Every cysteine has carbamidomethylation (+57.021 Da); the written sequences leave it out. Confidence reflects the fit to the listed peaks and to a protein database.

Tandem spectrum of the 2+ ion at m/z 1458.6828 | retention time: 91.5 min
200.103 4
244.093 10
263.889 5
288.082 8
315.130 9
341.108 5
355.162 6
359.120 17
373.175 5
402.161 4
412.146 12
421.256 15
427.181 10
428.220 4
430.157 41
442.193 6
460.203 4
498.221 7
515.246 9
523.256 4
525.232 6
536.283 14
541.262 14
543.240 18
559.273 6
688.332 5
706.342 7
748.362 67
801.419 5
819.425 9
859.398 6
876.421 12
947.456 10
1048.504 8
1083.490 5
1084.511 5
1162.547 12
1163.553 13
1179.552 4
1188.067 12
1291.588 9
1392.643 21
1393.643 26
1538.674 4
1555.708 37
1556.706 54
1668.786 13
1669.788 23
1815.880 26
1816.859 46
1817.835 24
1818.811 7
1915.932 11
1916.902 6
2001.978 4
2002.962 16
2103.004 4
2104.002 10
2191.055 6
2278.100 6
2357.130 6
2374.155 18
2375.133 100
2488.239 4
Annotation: y6 (748.362); y13 13C (1556.706); b5 (430.157); y13 (1555.708); y12 13C (1393.643); y14 13C (1669.788); y12 (1392.643); b6 (543.240); b4 (359.120); y3 (421.256); y4 (536.283); y10 13C (1163.553); y14 (1668.786); y10 (1162.547); y7 (876.421); b5-H2O (412.146); int(EN) (244.093); y8 (947.456); y11 (1291.588); int(DGAA) (315.130); a6 (515.246); b3 (288.082); y9 (1048.504); int(PSSTSV) (559.273); y7-NH3 (859.398); b6-H2O (525.232); int(PSST) (373.175); b4-H2O (341.108); b12-H2O (1083.490); a5 (402.161); int(AQ) (200.103); y18 (2103.004); int(PSSTS) (460.203); y13-NH3 (1538.674)
Shortlist: {"DDGAALPSSTSVFIYTENTAQPDDFVR": 0.99}
Calculated mass: 2915.3461 Da; Precursor mass error: +1.7 ppm; Intensity explained: 56%; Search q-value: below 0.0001; Stretches of unproven order: D1-G3, P7-S9, T10-F13, P22-D23, F25-R27

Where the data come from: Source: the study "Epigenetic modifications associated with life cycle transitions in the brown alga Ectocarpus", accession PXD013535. This sample is of Ectocarpus siliculosus origin. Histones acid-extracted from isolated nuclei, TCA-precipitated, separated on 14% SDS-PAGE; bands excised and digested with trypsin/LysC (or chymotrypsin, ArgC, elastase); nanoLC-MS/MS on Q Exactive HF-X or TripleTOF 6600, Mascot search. Experimental condition: strain: Ec32; material: histones from isolated nuclei; extract: acid-extracted histones, SDS-PAGE gel band, protease digest. Proteins were proteolysed with trypsin. Instrument: Q Exactive HF-X (fragmentation by HCD).